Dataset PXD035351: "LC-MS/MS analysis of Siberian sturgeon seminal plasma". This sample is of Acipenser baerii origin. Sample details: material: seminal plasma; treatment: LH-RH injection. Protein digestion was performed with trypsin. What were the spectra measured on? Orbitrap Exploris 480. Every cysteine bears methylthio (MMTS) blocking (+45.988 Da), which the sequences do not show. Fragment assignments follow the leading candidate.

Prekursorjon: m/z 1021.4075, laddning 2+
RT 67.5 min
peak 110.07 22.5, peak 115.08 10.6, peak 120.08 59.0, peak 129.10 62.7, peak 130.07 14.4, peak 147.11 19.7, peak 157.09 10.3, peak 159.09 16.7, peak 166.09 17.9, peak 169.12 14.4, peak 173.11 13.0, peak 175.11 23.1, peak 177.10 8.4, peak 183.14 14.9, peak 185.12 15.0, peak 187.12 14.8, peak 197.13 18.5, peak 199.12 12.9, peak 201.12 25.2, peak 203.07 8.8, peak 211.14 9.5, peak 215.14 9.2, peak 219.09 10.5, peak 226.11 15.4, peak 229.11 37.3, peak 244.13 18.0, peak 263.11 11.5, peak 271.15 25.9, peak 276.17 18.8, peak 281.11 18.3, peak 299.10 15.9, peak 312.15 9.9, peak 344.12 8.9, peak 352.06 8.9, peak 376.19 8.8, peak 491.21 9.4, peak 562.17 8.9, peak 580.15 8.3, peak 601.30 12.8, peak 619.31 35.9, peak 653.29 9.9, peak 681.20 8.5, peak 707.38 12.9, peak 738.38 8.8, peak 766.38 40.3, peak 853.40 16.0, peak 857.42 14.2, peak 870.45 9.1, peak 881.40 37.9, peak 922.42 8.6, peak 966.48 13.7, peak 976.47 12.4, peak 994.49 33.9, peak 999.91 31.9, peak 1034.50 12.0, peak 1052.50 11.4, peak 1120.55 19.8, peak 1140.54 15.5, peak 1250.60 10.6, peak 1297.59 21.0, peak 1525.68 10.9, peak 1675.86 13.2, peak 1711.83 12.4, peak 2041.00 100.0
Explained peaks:
- 166.09: y1
- 281.11: y2
- 376.19: b3
- 619.31: b5
- 766.38: b6
- 881.40: b7
- 994.49: b8
- 1297.59: b11
- 1525.68: b14
- 601.30: b5-H2O
- 976.47: b8-H2O
- 201.12: a2
- 738.38: a6
- 352.06: int(CSD)
- 491.21: int(DFDI)
- 120.08: immonium F
Candidate sequences:
1. VEFKDFDISTDGGNCSDF | 99%
Modified residues: only the fixed ones; Chemical formula: C87H124N20O33S2; Calculated monoisotopic mass: 2040.8081 Da; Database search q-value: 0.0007; Protein: Ovochymase-2 (EOD39_0509, A0A444U0Y8); Neutral mass: 2040.800 Da; Residues the ladder does not order: V1-F3, K4-D5, S9-D11, G12-N14, C15-S16